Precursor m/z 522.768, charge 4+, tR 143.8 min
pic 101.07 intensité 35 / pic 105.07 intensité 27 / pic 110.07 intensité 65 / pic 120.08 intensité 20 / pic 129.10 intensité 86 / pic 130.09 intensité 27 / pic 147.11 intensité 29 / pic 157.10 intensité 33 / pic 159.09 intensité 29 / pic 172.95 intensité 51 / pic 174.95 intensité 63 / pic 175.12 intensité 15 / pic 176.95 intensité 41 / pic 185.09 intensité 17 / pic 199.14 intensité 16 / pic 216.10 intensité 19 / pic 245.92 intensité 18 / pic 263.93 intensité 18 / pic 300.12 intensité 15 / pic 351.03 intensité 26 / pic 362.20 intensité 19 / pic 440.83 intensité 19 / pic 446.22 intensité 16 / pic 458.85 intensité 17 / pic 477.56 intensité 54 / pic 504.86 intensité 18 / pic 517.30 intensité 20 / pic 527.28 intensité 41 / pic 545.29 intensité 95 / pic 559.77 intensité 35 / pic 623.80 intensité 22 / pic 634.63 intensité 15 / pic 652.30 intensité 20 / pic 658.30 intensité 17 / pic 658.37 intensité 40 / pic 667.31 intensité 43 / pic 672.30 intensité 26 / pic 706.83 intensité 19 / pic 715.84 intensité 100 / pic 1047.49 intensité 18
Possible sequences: {"KSETVIPSQAGWNRGDSQK": 0.99}
Calculated mass: 2087.0396 Da
Intensity explained: 62%
Bond coverage: 9 of 18
Source protein: BMA-UNC-87, isoform b (Bma-unc-87, A0A5S6PJF5)
Residues: 323-341
Order taken from the database: K1-T4, G11-D16, S17-Q18
Assignments: imm. Q (101.07); y1-18 (129.10); y1-17 (130.09); y1 (147.11); int PS-28 (157.10); imm. W (159.09); int PS (185.09); int SQ (216.10); y3 (362.20); b4 (446.22); y13^3+ (477.56); a5 (517.30); b5-18 (527.28); b5 (545.29); y10^2+ (559.77); y11^2+ (623.80); y12-18^2+ (658.30); b6 (658.37); y12^2+ (667.31); y13-18^2+ (706.83); y13^2+ (715.84); y9 (1047.49)

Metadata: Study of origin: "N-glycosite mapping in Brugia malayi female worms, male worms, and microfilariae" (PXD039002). Organism of origin: Brugia malayi. Sample conditions: material: whole worms; time: adult male; treatment: PNGase F deglycosylation in 18O water; extract: total tryptic peptides (no enrichment). Cleaved with trypsin. The peptides were measured on Q Exactive.